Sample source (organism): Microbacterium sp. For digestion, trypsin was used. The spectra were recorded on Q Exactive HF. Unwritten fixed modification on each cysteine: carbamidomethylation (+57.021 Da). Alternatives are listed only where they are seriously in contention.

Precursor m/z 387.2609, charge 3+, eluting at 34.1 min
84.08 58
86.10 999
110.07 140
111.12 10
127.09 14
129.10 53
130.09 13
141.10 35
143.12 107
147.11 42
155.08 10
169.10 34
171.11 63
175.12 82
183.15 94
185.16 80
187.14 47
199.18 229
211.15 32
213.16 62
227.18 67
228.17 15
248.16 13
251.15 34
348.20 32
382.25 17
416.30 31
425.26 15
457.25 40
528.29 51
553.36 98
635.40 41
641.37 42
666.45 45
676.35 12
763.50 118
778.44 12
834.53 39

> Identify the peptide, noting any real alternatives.
LLVAPLHLRK
Confidence: 0.99
Other possibilities: -

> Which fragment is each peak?
| m/z | ion |
|---|---|
| 147.11 | y1 +K |
| 416.30 | y3 +LR |
| 553.36 | y4 +H |
| 666.45 | y5 +L |
| 763.50 | y6 +P |
| 382.25 | y6++ |
| 834.53 | y7 +A |
| 227.18 | b2 +LL |
| 129.10 | y1-H2O |
| 130.09 | y1-NH3 |
| 199.18 | a2 |
| 141.10 | internal-AP-CO |
| 143.12 | internal-VA-CO |
| 169.10 | internal-AP |
| 171.11 | internal-VA |
| 183.15 | internal-PL-CO |
| 185.16 | internal-LV-CO |
| 211.15 | internal-PL |
| 213.16 | internal-LV |
| 251.15 | internal-LH |
| 348.20 | internal-PLH |
| 84.08 | imm. K-NH3 |
| 86.10 | imm. L/I |
| 110.07 | imm. H |

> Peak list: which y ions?
y1, y3, y4, y5, y6 and y7.

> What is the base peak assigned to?
The ion imm. L/I gives the peak at m/z 86.10; it corresponds to the immonium ion of leucine or isoleucine.

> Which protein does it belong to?
Polyphosphate kinase (ppk, A0A147F6V8, Microbacterium testaceum), residues 532 to 541 (other genes whose proteins hold it: 2).

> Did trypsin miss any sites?
1 (after R9).